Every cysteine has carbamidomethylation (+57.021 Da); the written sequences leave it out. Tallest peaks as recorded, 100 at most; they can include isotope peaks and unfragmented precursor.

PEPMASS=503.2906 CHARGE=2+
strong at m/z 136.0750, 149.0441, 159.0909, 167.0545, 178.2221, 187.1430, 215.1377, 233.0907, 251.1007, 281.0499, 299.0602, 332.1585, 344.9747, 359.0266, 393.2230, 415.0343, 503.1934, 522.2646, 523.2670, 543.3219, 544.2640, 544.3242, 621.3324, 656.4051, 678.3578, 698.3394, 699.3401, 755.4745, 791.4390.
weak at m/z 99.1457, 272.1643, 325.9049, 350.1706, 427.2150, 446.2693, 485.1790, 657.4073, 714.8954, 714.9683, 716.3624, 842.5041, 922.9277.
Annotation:
- 136.0750: imm Y
- 233.0907: b2-H2O
- 251.1007: b2
- 272.1643: y5²⁺
- 332.1585: b3-H2O
- 350.1706: b3
- 446.2693: y4
- 543.3219: y5
- 544.3242: y5 M+1
- 656.4051: y6
- 657.4073: y6 M+1
- 755.4745: y7
- 842.5041: y8
Top hit: YSVLPLSAR (prob. 0.99)
PTMs: none
Precursor error: +1.2 ppm
Share of listed intensity explained: 30%
Species: Mycolicibacterium smegmatis
Observed mass: 1004.567 Da
Apparently also in the isolation window: RINCPGWVEAFR, 3+, precursor 502.25. Ions: y3 393.2230, y4 522.2646, b4 544.2640, y5 621.3324, b6 698.3394

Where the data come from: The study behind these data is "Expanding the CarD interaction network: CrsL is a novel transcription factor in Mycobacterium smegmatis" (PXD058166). This sample is of Mycolicibacterium smegmatis origin. Cleavage enzyme: trypsin. Recorded with HCD fragmentation (instrument: Orbitrap Fusion Lumos).